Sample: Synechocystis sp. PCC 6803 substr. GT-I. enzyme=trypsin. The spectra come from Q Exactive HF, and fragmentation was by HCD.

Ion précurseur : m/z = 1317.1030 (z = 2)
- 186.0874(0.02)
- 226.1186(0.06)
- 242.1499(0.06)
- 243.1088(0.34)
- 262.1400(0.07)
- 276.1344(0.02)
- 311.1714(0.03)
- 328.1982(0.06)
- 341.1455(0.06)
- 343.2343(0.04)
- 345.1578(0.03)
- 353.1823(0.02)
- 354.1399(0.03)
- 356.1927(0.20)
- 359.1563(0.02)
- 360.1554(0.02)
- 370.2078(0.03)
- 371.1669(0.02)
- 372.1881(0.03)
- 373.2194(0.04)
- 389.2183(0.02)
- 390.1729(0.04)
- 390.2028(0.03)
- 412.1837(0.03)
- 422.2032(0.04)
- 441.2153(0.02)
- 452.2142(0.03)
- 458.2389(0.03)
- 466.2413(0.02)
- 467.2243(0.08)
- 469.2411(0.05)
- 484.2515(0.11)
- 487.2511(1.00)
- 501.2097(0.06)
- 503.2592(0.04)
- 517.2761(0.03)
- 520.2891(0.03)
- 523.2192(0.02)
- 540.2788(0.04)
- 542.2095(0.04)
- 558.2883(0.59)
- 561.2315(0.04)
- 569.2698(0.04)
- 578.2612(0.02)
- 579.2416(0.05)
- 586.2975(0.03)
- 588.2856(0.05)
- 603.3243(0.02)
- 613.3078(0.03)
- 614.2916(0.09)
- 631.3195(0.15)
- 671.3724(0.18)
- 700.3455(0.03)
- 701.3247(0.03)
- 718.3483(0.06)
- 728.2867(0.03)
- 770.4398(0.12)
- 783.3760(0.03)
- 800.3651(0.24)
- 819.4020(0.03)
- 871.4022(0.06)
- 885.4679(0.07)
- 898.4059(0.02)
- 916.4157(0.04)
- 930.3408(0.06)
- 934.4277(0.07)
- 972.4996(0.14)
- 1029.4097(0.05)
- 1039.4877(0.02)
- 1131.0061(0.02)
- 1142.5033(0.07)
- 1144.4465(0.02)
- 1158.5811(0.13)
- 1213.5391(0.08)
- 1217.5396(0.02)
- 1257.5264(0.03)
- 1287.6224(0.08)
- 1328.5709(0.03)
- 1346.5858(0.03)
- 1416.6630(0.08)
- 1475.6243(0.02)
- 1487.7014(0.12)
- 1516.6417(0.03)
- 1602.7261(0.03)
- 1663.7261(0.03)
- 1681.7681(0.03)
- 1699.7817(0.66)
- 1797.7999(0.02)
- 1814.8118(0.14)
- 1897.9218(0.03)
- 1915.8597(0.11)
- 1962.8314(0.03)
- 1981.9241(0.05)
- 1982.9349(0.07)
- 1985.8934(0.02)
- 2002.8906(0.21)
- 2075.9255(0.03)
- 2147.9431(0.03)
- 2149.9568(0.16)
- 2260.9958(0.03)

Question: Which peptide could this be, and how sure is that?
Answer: GGQLQFSTDPDAEEWSDVIAPQDK - confident

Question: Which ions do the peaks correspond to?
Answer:
internal GQ 186.0874
internal PQ 226.1186
internal QL 242.1499
b3 243.1088
y2 262.1400
internal QF 276.1344
a4 328.1982
internal PQD 341.1455
b4 356.1927
internal QLQ 370.2078
y3-H2O 372.1881
internal LQF 389.2183
y3 390.2028
internal APQD 412.1837
b5-H2O 466.2413
b5-NH3 467.2243
y4-H2O 469.2411
b5 484.2515
y4 487.2511
internal QLQF 517.2761
y5-H2O 540.2788
internal PDAEE 542.2095
y5 558.2883
a6 603.3243
b6-H2O 613.3078
b6-NH3 614.2916
b6 631.3195
y6 671.3724
b7-H2O 700.3455
b7-NH3 701.3247
b7 718.3483
internal PDAEEW 728.2867
y7 770.4398
b8 819.4020
y8 885.4679
b9-H2O 916.4157
b9 934.4277
y9 972.4996
y20-NH3 2+ 1131.0061
y10 1158.5811
b12 1217.5396
y11 1287.6224
b13-H2O 1328.5709
b13 1346.5858
y12 1416.6630
b14 1475.6243
y13 1487.7014
y14 1602.7261
y15-H2O 1681.7681
y15 1699.7817
y16 1814.8118
y17 1915.8597
b18 1962.8314
y18 2002.8906
b19 2075.9255
y19 2149.9568
y20-NH3 2260.9958

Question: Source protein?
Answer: Photosystem II assembly lipoprotein Ycf48 (ycf48, P73069), residues 238 to 261.